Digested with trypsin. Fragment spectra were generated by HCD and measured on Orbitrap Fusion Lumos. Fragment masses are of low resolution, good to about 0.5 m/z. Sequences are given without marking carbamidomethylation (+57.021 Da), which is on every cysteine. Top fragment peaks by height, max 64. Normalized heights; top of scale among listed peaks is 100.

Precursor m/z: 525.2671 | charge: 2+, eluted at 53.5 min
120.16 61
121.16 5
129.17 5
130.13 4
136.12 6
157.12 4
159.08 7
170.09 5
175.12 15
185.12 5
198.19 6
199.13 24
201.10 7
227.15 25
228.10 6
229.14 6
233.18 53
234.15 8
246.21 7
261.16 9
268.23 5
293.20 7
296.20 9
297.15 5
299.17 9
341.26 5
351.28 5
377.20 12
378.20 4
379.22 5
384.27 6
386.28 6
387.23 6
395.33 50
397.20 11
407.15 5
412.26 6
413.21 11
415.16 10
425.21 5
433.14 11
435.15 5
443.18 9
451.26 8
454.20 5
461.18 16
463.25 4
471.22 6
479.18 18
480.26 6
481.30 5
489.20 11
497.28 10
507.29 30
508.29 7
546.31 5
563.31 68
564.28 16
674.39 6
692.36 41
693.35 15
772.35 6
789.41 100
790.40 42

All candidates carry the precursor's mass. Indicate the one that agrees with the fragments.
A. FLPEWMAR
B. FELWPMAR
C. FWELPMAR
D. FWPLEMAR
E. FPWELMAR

Candidate A. Matching the b and y ions to the spectrum gives 9 for A, 5 for B, 5 for C, 4 for D and 4 for E.

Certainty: 0.99
Annotation: y1 +R (175.12); y2 +A (246.21); y3 +M (377.20); y4 +W (563.31); y5 +E (692.36); y6 +P (789.41); y6^2 (395.33); b2 +FL (261.16); y1-18 (157.12); y2-17 (229.14); y4-17 (546.31); y5-18 (674.39); y6-17 (772.35); a2 (233.18); imm. W (159.08); y3+i (378.20); y4+i (564.28); y5+i (693.35); y6+i (790.40)